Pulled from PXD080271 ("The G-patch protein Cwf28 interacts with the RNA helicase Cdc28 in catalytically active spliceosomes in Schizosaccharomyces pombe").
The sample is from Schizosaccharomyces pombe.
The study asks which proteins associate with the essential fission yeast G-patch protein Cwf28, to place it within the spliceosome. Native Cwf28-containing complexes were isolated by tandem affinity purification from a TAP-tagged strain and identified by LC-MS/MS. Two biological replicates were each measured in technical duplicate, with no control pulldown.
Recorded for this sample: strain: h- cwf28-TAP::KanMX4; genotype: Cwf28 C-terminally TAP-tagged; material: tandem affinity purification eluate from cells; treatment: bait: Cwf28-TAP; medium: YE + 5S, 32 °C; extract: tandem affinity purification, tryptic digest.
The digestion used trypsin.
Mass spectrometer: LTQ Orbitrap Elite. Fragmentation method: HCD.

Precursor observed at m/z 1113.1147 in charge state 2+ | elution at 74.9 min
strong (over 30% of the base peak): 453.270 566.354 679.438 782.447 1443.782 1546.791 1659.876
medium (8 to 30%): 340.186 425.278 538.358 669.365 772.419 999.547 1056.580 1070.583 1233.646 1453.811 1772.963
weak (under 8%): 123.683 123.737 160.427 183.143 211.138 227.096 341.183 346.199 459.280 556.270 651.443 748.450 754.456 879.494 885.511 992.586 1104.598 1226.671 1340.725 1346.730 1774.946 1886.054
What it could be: {"IPEIILCPIYANLPSELQAK": "99%"}
Elemental formula: C103H169N23O29S
Monoisotopic mass: 2224.2177 Da
Precursor error: -1.3 ppm
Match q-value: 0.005
Source protein: Pre-mRNA-splicing factor ATP-dependent RNA helicase-like protein cdc28 (cdc28, Q10752)
Protein positions: 658-677
Organism: Schizosaccharomyces pombe
Observed mass: 2224.215 Da
Residues whose order the peaks leave open: P2-E3, P14-K20
Annotation:
* 772.419 = y7+
* 885.511 = y8+
* 999.547 = y9+
* 1070.583 = y10+
* 1233.646 = y11+
* 1346.730 = y12+
* 1443.782 = y13+
* 1546.791 = y14+
* 1659.876 = y15+
* 1772.963 = y16+
* 1886.054 = y17+
* 1056.580 = y19++
* 340.186 = b3+
* 453.270 = b4+
* 566.354 = b5+
* 679.438 = b6+
* 782.447 = b7+
* 879.494 = b8+
* 992.586 = b9+
* 1340.725 = b12+
* 1453.811 = b13+
* 425.278 = a4+
* 538.358 = a5+
* 651.443 = a6+
* 754.456 = a7+
* 1104.598 = precursor-NH3++
* 669.365 = internal-PEIILC